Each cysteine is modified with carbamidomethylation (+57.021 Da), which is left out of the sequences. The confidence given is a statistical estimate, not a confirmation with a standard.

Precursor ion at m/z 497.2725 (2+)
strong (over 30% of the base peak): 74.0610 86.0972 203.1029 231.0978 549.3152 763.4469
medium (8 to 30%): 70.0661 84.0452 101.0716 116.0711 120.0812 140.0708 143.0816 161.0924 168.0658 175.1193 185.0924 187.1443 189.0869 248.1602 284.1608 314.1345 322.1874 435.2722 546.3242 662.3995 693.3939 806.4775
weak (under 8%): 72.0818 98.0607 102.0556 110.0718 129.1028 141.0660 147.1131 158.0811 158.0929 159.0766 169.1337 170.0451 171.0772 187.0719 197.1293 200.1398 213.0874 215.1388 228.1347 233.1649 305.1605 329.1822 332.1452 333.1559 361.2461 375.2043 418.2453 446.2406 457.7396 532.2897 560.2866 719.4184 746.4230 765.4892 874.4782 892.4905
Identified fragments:
- 175.12: y1
- 322.19: y2
- 435.27: y3
- 549.32: y4
- 662.40: y5
- 763.45: y6
- 892.49: y7
- 231.10: b2
- 332.15: b3
- 158.09: y1-17
- 305.16: y2-17
- 418.25: y3-17
- 532.29: y4-17
- 746.42: y6-17
- 874.48: y7-18
- 213.09: b2-18
- 314.13: b3-18
- 74.06: a1
- 203.10: a2
- 187.14: TL-28 internal
- 197.13: TL-18 internal
- 200.14: LN-28 internal
- 215.14: TL internal
- 228.13: LN internal
- 329.18: TLN internal
- 375.20: NLF internal
- 84.05: imm E-18
- 86.10: imm L/I
- 102.06: imm E
- 120.08: imm F
Peptide: TETLNLFR (very high, 99%)
Calculated mass: 992.5291 Da
Protein: Inositol monophosphatase (Pden_1387, A1B1U4)
Position in protein: 29-36
Protein's organism: Paracoccus denitrificans
Order not fixed by the main ion series: none
Probable second peptide in the scan: STLFNALTK, 2+, precursor 497.78. Ions: y1 147.11, b2 189.09, y2 248.16, y3 361.25, y5 546.32, y6 693.39, y7 806.48

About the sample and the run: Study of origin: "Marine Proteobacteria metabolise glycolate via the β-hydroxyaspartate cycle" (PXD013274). The origin of the sample is Paracoccus denitrificans PD1222. Mid-exponential cells in minimal medium with succinate or glycolate; SDS lysis with heat and sonication, TCEP reduction, iodoacetamide alkylation, SP3 cleanup, trypsin digestion, C18 desalting; LC-MS/MS on Q Exactive. Sample conditions: strain: PD1222; material: cells; time: mid-exponential phase; extract: SDS lysate, tryptic peptides (SP3). Peptides were produced with trypsin as the protease. The peptides were measured on Q Exactive.